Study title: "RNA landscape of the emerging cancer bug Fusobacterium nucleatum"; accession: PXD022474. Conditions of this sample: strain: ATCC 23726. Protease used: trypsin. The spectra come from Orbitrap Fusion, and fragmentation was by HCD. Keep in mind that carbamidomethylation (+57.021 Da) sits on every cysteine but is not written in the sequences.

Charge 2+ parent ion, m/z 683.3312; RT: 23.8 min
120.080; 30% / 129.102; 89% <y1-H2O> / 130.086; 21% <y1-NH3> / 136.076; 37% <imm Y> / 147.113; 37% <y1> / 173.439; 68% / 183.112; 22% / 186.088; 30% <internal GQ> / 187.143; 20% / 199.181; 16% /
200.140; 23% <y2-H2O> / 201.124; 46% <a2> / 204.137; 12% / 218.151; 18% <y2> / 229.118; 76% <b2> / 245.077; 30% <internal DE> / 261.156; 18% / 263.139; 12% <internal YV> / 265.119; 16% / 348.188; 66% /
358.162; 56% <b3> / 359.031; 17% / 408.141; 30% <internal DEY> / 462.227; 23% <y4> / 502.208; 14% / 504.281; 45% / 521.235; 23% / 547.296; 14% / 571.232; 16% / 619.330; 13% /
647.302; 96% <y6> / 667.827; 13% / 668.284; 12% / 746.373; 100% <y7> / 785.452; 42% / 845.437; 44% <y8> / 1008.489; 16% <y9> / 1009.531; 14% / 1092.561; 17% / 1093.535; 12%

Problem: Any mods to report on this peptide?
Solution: Modifications to report: none.

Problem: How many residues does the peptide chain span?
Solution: 12 residues in total.

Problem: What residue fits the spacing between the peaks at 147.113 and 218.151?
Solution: The observed gap, 71.038, agrees with the residue mass of alanine (A), 71.037.

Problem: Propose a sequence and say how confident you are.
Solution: {"LDEYVVGQDEAK": 0.99}

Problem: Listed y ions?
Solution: y1, y2, y4, y6, y7, y8 and y9.

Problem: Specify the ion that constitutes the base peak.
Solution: The peak at m/z 746.373 is the ion y7, which here means the last 7 residues (VGQDEAK), charge 1+.

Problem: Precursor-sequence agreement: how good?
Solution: Calc. m/z 683.3303, error +1.4 ppm.